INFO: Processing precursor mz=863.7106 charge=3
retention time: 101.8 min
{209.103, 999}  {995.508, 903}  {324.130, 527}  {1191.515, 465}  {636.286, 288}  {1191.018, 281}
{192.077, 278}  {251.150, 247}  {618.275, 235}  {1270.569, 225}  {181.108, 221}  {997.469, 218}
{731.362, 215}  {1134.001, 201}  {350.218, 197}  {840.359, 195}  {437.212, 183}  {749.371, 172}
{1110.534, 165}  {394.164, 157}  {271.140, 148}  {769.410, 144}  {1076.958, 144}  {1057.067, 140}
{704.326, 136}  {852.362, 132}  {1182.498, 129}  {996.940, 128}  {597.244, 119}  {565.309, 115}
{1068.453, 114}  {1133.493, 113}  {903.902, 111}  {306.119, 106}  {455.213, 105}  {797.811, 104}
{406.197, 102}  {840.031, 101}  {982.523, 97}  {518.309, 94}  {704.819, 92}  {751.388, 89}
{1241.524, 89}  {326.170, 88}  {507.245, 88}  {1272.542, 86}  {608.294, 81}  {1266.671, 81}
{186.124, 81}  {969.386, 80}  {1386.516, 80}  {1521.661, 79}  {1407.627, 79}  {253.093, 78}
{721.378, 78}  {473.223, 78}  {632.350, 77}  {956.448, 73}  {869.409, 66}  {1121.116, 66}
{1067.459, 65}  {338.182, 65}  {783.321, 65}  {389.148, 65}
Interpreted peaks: 209.103: b2 | 995.508: y7 | 324.130: b3 | 1191.515: y18++ iso1 | 1191.018: y18++ | 1270.569: y9 | 181.108: a2 | 1134.001: y17++ iso1 | 840.359: y19+++ iso1 | 437.212: b4 | 1110.534: y8 | 1076.958: y16++ | 1182.498: b10 | 996.940: y15++ | 597.244: b5 | 565.309: y4 | 1068.453: b9 | 1133.493: y17++ | 903.902: y14++ | 306.119: b3-H2O | 797.811: b13++ | 840.031: y19+++ | 751.388: y5 | 969.386: b8 | 1521.661: y11 | 1407.627: y10 | 253.093: int. HD | 338.182: y2 | 783.321: b6 | 389.148: int. DLC[Carbamidomethyl]
Possible identities:
* AHDLC[Carbamidomethyl]WGEVNHC[Carbamidomethyl]DPFWNLYR: confident, 99%
Modifications: carbamidomethylation on C5 and carbamidomethylation on C12
Molecular formula: C116H157N33O32S2
Matched intensity: 59%
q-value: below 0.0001
From protein: Phospholipase A2-like central domain-containing protein (NEMVEDRAFT_v1g148607, A7T773)
Protein's organism: Nematostella vectensis

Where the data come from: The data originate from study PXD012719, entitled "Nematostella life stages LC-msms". The sample analysed here came from Nematostella vectensis. Proteins were proteolysed with trypsin. How were the spectra acquired? On Q Exactive, using HCD.